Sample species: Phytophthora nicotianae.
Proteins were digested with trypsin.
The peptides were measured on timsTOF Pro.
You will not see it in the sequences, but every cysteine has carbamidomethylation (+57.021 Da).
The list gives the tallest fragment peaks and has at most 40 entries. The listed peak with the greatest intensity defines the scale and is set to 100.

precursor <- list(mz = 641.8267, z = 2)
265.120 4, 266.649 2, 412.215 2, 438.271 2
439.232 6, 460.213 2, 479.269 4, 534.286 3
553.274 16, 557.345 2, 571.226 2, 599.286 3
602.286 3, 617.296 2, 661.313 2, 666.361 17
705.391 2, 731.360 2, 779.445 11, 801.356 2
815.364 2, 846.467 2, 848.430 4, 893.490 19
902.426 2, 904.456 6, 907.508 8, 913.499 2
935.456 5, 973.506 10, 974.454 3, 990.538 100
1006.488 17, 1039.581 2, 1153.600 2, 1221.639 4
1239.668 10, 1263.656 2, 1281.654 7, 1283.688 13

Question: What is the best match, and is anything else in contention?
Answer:
* EYPNLLNYTR: 99%

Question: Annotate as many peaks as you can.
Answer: 265.120 a2, 438.271 internal PNLL, 439.232 y3, 553.274 y4, 599.286 b5-H2O, 617.296 b5, 666.361 y5, 779.445 y6, 893.490 y7, 973.506 y8-NH3, 990.538 y8, 1153.600 y9

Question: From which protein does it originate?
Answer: Glutathione S-transferase omega protein (AM587_10011724, A0A0W8C706), residues 277 to 286 (other genes whose proteins hold it: 3).

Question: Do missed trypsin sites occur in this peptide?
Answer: Count: 0.